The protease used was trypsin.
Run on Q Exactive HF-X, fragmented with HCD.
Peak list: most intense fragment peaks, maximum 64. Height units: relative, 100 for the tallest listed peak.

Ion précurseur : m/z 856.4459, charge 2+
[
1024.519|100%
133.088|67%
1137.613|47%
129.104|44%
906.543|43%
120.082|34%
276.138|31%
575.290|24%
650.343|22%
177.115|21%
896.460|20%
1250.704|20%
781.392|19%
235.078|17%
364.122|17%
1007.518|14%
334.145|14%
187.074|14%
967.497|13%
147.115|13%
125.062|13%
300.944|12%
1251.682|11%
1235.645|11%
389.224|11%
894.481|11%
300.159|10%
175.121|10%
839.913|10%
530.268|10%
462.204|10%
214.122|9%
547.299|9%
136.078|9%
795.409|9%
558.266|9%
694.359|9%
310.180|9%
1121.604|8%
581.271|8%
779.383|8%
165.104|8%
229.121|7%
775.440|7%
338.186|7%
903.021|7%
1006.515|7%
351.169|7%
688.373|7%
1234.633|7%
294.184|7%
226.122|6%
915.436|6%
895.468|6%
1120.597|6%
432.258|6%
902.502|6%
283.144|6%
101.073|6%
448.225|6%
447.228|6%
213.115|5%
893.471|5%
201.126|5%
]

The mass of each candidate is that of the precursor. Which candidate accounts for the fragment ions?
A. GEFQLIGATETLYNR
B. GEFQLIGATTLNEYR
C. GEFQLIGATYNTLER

B - GEFQLIGATTLNEYR.

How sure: very high, 99%
Fragment ions:
  175.121 y1 +R
  338.186 y2 +Y
  581.271 y4 +NE
  694.359 y5 +L
  795.409 y6 +T
  896.460 y7 +T
  967.497 y8 +A
  1024.519 y9 +G
  1137.613 y10 +I
  187.074 b2 +GE
  334.145 b3 +F
  462.204 b4 +Q
  575.290 b5 +L
  688.373 b6 +I
  1006.515 y9-H2O
  558.266 b5-NH3
  389.224 int. FQL
  101.073 Q immonium
  120.082 F immonium
  136.078 Y immonium